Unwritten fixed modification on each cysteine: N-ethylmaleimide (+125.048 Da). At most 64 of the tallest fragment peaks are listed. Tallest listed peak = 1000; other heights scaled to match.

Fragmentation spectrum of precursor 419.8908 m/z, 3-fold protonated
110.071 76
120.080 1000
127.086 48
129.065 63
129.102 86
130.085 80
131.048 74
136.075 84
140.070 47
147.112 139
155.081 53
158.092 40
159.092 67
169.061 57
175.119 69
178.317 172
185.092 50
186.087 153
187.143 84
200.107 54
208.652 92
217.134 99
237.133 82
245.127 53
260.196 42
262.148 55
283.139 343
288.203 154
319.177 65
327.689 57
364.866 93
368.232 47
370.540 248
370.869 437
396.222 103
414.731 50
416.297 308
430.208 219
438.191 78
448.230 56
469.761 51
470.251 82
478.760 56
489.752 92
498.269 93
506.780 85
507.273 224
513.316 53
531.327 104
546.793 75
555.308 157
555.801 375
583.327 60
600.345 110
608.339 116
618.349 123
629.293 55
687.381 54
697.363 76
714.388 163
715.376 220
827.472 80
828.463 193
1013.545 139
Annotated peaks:
  120.080 imm F
  127.086 internal PG-CO
  129.102 y1-H2O+
  130.085 y1-NH3+
  147.112 y1+
  155.081 internal PG
  158.092 internal GQ-CO
  186.087 internal GQ
  208.652 y3++
  217.134 a2+
  245.127 b2+
  283.139 internal PGQ
  370.869 y10+++
  396.222 internal PGQL
  414.731 y7++
  416.297 y3+
  430.208 b4+
  469.761 y8-H2O++
  470.251 y8-NH3++
  478.760 y8++
  498.269 y9-H2O++
  507.273 y9++
  513.316 y4-H2O+
  531.327 y4+
  546.793 y10-H2O++
  555.801 y10++
  600.345 y5-H2O+
  618.349 y5+
  697.363 y6-H2O+
  715.376 y6+
  828.463 y7+
  1013.545 y9+
Candidate: FPGQLN(-nh3)SDLRK
Conf.: 75%
Lower-ranked matches: none of these [25%]
Observed mass: 1256.651 Da

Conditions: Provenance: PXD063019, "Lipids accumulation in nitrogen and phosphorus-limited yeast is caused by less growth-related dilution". The study's record names Yarrowia lipolytica and Rhodotorula toruloides. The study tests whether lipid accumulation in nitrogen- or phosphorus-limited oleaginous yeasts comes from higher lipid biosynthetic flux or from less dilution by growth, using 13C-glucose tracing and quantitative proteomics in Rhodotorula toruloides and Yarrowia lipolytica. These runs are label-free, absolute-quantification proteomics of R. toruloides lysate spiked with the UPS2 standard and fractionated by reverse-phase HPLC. Recorded for this sample: strain: IFO0880; material: cells; method: label-free data-dependent acquisition, Orbitrap Fusion Lumos. The peptides come from proteins digested with trypsin. Peptide fragmentation: HCD.